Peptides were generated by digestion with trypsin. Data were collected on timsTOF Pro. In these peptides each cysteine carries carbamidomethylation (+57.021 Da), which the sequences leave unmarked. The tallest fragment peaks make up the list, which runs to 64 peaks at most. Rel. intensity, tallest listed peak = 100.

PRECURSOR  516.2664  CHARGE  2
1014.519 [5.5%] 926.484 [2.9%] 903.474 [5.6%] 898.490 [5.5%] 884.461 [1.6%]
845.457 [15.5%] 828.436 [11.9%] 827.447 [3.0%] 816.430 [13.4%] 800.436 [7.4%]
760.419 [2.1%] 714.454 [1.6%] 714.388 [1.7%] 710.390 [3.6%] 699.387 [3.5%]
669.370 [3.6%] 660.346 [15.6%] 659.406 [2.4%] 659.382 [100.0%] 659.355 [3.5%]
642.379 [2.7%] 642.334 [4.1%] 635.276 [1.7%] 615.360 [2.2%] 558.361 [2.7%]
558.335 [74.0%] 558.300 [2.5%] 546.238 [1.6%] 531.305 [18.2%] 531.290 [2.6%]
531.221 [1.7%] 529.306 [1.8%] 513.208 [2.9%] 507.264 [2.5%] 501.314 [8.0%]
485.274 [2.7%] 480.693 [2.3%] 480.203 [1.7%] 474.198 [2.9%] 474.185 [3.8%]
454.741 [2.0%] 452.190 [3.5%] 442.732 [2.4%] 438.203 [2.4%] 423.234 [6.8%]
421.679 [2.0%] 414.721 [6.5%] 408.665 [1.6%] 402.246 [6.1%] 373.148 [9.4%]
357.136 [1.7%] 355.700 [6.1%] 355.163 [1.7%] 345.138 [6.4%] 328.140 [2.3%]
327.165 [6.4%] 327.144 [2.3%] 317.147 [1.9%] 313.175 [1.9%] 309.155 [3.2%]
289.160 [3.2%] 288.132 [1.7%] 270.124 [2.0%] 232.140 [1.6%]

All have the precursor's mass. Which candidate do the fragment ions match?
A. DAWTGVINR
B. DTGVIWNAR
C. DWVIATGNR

Pick A, DAWTGVINR.

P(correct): 99%
Fragment annotation:
- 289.160: y2
- 402.246: y3
- 501.314: y4
- 558.335: y5
- 659.382: y6
- 845.457: y7
- 423.234: y7^2+
- 373.148: b3
- 474.198: b4
- 531.221: b5
- 827.447: y7-H2O
- 828.436: y7-NH3
- 414.721: y7-NH3^2+
- 898.490: y8-H2O
- 513.208: b5-H2O
- 507.264: precursor-H2O^2+
- 270.124: WT-H2O internal
- 288.132: WT internal